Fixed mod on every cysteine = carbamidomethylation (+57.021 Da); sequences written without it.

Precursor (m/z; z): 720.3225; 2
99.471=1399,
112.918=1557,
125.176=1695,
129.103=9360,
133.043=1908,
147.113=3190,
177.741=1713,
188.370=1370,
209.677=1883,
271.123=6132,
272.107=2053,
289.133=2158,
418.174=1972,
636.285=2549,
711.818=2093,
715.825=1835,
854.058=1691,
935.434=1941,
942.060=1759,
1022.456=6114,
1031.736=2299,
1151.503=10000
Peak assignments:
mz,ion
129.103,y1-H2O
133.043,a1
147.113,y1
271.123,b2-H2O
272.107,b2-NH3
289.133,b2
418.174,b3
636.285,y6
711.818,precursor-NH3 2+
935.434,y9
1022.456,y10
1151.503,y11
Potential peptides:
  CKESGELSEGSEK (confidence 90%)
Molecular formula: C56H94N16O26S
Theoretical neutral mass: 1438.6246 Da
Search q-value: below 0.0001
Protein: Proliferation marker protein Ki-67 (Mki67, E9PVX6)

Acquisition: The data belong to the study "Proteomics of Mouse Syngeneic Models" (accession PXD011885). Sampled organism(s): Mus musculus. Experimental condition: strain: EL4; tumor type: T cell lymphoma; extract: membrane-enriched fraction. enzyme=trypsin. Mass spectrometer Q Exactive, fragmentation HCD.